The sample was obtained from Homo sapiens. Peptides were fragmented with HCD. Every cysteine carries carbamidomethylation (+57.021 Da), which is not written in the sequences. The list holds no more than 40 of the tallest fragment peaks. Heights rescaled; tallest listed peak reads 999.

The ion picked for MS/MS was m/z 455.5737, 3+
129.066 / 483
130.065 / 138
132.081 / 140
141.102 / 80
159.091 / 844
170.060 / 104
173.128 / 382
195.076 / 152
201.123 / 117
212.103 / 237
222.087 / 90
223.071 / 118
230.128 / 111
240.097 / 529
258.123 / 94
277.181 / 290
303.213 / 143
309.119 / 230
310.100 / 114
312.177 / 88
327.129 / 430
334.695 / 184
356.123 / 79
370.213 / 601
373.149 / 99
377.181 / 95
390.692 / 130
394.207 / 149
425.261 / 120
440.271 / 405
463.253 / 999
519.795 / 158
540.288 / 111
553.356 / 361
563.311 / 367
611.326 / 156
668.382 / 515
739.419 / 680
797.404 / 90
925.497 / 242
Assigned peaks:
159.09 → W immonium
173.13 → internal SL-CO
201.12 → internal SL
212.10 → a2
222.09 → b2-H2O
223.07 → b2-NH3
230.13 → internal WA-CO
240.10 → b2
258.12 → internal WA
277.18 → y4(2+)
303.21 → y2
309.12 → b3-H2O
310.10 → b3-NH3
327.13 → b3
334.70 → y5(2+)
370.21 → y6(2+)
373.15 → internal WAD
440.27 → y3
463.25 → y7(2+)
519.80 → y8(2+)
553.36 → y4
563.31 → y9(2+)
668.38 → y5
739.42 → y6
925.50 → y7
Top hit: [Gln->pyro-Glu]-QQSLWADIHRK, probability 99%
PTMs: cyclisation to pyroglutamate on the N-terminus
Formula: C61H93N19O17
Precursor error: -0.3 ppm
Share of listed intensity explained: 80%
Bond coverage: 8 of 10
Residues the ladder does not order: Q1-Q2, R10-K11